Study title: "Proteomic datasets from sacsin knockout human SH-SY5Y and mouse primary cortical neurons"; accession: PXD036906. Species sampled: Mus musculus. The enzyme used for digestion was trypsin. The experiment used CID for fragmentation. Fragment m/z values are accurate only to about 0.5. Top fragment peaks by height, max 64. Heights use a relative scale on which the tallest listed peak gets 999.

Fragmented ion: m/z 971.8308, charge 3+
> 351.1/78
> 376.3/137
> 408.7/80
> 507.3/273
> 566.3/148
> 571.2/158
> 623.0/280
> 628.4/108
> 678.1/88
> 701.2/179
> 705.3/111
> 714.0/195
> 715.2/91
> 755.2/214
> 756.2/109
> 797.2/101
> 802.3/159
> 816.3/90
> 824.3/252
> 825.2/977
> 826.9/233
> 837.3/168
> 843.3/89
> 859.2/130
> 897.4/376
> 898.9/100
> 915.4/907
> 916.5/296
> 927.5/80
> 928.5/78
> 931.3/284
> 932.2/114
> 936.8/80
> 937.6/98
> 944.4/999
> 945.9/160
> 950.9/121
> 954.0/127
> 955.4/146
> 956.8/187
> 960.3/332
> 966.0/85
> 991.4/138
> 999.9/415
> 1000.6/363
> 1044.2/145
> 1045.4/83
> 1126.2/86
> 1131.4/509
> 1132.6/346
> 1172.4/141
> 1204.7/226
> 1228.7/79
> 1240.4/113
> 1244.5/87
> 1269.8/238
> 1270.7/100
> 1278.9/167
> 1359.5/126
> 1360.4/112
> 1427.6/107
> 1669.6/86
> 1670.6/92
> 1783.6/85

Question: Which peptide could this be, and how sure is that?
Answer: (+229.16)-EVLGSSLPNNWQDISLDDGHMK(+229.16) (confident, 99%)

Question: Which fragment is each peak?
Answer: 351.1 [y4^2] | 376.3 [y1] | 408.7 [y5^2] | 507.3 [y2] | 566.3 [y8^2] | 571.2 [b3] | 623.0 [y9^2] | 701.2 [y4] | 714.0 [b11^2] | 802.3 [b6] | 816.3 [y5] | 837.3 [y12^2] | 897.4 [b7-H2O] | 915.4 [b7] | 916.5 [b7 M+1] | 931.3 [y6] | 932.2 [y6 M+1] | 966.0 [p-H2O^3] | 999.9 [y15^2] | 1131.4 [y8] | 1132.6 [y8 M+1] | 1172.4 [y19^2] | 1228.7 [y20^2] | 1240.4 [b10] | 1244.5 [y9] | 1359.5 [y10] | 1360.4 [y10 M+1] | 1669.6 [b13] | 1670.6 [b13 M+1]

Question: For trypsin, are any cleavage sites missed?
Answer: The peptide contains none.